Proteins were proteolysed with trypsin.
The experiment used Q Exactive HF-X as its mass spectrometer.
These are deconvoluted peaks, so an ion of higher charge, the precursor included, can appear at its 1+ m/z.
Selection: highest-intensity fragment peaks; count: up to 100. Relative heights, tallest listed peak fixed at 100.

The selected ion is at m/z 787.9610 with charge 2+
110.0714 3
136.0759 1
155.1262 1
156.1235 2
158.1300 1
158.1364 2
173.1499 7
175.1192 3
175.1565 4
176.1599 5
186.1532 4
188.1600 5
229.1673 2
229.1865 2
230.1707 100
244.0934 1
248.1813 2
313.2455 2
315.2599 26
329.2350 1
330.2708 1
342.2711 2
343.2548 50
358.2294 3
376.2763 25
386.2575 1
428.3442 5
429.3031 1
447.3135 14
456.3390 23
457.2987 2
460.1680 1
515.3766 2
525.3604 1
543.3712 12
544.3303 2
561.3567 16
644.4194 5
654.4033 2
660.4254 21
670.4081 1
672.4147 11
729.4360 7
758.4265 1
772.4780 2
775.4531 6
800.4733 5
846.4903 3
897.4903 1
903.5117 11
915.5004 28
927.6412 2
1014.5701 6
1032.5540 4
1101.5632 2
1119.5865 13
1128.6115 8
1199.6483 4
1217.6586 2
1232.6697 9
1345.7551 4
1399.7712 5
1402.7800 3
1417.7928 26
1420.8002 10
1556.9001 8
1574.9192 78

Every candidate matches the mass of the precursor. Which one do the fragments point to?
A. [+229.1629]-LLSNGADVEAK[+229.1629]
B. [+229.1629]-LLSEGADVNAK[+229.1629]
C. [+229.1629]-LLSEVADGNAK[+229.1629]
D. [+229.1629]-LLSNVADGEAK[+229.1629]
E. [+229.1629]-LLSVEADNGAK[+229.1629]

B - [+229.1629]-LLSEGADVNAK[+229.1629]. Matched b and y ions: 10 for A, 20 for B, 14 for C, 10 for D and 10 for E.

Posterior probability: 99%
Marked peaks:
376.28: y1 +K[+229.1629]
447.31: y2 +A
561.36: y3 +N
660.43: y4 +V
775.45: y5 +D
846.49: y6 +A
903.51: y7 +G
1032.55: y8 +E
1119.59: y9 +S
1232.67: y10 +L
343.25: b1 +[+229.1629]-L
456.34: b2 +L
543.37: b3 +S
672.41: b4 +E
729.44: b5 +G
800.47: b6 +A
915.50: b7 +D
1014.57: b8 +V
1128.61: b9 +N
1199.65: b10 +A
429.30: y2-H2O
544.33: y3-NH3
758.43: y5-NH3
525.36: b3-H2O
654.40: b4-H2O
897.49: b7-H2O
315.26: a1
428.34: a2
515.38: a3
644.42: a4
772.48: a6
1574.92: precursor
244.09: int GAD
230.17: intact tag